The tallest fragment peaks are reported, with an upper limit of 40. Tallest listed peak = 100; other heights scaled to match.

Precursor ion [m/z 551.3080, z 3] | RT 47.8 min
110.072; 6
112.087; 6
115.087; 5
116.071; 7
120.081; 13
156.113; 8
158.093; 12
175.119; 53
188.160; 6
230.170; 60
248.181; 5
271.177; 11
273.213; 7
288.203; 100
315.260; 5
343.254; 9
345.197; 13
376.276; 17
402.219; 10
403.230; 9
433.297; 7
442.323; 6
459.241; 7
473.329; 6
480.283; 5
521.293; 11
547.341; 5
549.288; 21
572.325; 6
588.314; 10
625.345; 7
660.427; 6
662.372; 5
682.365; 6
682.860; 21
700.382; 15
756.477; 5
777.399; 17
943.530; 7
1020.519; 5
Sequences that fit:
#1 (+229.16)-DGFIDK(+229.16)N(+0.98)DLR (0.99)
Modifications: a TMT 6/10/11-plex tag on the N-terminus, a TMT 6/10/11-plex tag on K6 and deamidation on N7; Chemical formula: C67[13C]8H120N16[15N]2O23; Theoretical neutral mass: 1650.8983 Da; Precursor mass error: +2.4 ppm; Backbone bonds with an ion: 8 of 9; From protein: Myosin regulatory light chain 2, ventricular/cardiac muscle isoform (Myl2, P51667); Location: 41-50; Residues the ladder does not order: K6-N7
Ion assignments: 112.087 [imm R-17]; 120.081 [imm F]; 158.093 [y1-17]; 175.119 [y1]; 230.170 [whole tag]; 271.177 [y2-17]; 288.203 [y2]; 345.197 [b1]; 402.219 [b2]; 403.230 [y3]; 521.293 [a3]; 549.288 [b3]; 625.345 [b7(2+)]; 662.372 [b4]; 682.860 [b8(2+)]; 777.399 [b5]

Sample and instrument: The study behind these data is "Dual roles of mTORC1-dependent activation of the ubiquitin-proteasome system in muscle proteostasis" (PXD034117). Sample species: Mus musculus. Proteomics of mouse muscle with chronic mTORC1 stimulation through muscle-specific Tsc1 deletion, with or without PKB/Akt stimulation, compared with controls. The study tests how mTORC1 drives ubiquitin-proteasome system stimulation and muscle atrophy. The sample: material: skeletal muscle. Protease used: trypsin. For these measurements the instrument was Q Exactive HF.